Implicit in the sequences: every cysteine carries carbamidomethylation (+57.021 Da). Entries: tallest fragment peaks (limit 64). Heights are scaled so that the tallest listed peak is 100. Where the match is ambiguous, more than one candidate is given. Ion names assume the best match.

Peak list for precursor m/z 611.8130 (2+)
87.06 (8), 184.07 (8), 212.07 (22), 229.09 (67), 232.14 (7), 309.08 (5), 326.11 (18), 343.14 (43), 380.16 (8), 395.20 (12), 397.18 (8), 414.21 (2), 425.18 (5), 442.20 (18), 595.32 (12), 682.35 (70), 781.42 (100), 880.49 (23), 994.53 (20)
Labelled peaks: y2 232.14, y3 395.20, y5 595.32, y6 682.35, y7 781.42, y8 880.49, y9 994.53, b2 229.09, b3 343.14, b4 442.20, b2-NH3 212.07, b3-NH3 326.11, b4-NH3 425.18, a1 87.06, a4 414.21
Plausible peptides:
1. NNNVVSSIYGR [99%]
Elemental formula: C51H83N17O18
Precursor error: +1.0 ppm
Share of listed intensity explained: 94%
Backbone bonds with an ion: 7 of 10
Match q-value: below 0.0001
Protein match: Glyceraldehyde-3-phosphate dehydrogenase (gapB, Q88KZ0)
Protein positions: 37-47
Precursor neutral mass: 1221.611 Da
Order not fixed by the main ion series: S7-I8, G10-R11

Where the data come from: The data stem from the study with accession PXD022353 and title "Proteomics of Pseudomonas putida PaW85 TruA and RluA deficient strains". Taxonomy: Pseudomonas putida KT2440. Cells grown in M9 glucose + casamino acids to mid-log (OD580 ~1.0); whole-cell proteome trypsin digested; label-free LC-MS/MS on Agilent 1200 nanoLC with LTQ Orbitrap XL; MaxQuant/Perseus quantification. Protease for the digest: trypsin. Which instrument? LTQ Orbitrap XL.